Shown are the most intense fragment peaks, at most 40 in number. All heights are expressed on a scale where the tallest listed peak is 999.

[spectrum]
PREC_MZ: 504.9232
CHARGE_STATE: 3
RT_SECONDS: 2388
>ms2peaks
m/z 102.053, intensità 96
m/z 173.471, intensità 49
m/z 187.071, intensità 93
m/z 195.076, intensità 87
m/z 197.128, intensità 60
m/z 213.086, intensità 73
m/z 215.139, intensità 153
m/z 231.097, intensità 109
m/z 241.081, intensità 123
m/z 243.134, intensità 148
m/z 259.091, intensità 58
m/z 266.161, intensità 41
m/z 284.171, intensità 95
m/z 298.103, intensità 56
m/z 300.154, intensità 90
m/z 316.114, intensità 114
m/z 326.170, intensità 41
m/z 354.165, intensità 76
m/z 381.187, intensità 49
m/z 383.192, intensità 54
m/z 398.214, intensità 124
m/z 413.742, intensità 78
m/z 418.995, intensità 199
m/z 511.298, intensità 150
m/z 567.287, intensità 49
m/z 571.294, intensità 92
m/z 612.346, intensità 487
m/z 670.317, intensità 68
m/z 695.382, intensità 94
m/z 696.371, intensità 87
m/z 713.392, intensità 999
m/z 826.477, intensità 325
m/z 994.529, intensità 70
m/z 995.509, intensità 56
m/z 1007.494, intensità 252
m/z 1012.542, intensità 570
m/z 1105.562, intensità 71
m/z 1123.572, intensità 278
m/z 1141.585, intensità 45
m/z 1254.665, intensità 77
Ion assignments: 187.071 [internal EG]; 197.128 [internal IT-H2O]; 215.139 [internal IT]; 231.097 [a(2)]; 241.081 [b(2)-H2O]; 243.134 [internal EL]; 259.091 [b(2)]; 266.161 [y(2)-H2O]; 284.171 [y(2)]; 298.103 [internal EGE-H2O]; 300.154 [internal LEG]; 316.114 [internal EGE]; 354.165 [b(3)-H2O]; 381.187 [y(3)-NH3]; 398.214 [y(3)]; 413.742 [y(7)(2+)]; 511.298 [y(4)]; 571.294 [y(10)(2+)]; 612.346 [y(5)]; 695.382 [y(6)-H2O]; 696.371 [y(6)-NH3]; 713.392 [y(6)]; 826.477 [y(7)]; 994.529 [y(9)-H2O]; 995.509 [y(9)-NH3]; 1012.542 [y(9)]; 1123.572 [y(10)-H2O]; 1141.585 [y(10)]; 1254.665 [y(11)]
Proposed sequence: EELEGEITTLNHK - very high
Calculated mass: 1511.7468 Da
Precursor error: +0.7 ppm
Explained intensity: 82%
Backbone bonds with an ion: 9 of 12
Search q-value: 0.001
Taxon: Homo sapiens
Neutral mass: 1511.748 Da
Residues whose order the peaks leave open: G5-E6, H12-K13

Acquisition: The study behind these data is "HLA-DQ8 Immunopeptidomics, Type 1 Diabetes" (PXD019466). Organism(s): Homo sapiens. The sample: material: B lymphoblastoid cells (EBV-transformed), HLA-DQ8 immunopurified peptides; extract: anti-HLA-DQ immunoaffinity, acid elution. Protease digestion: not performed. Instrument = Orbitrap Fusion.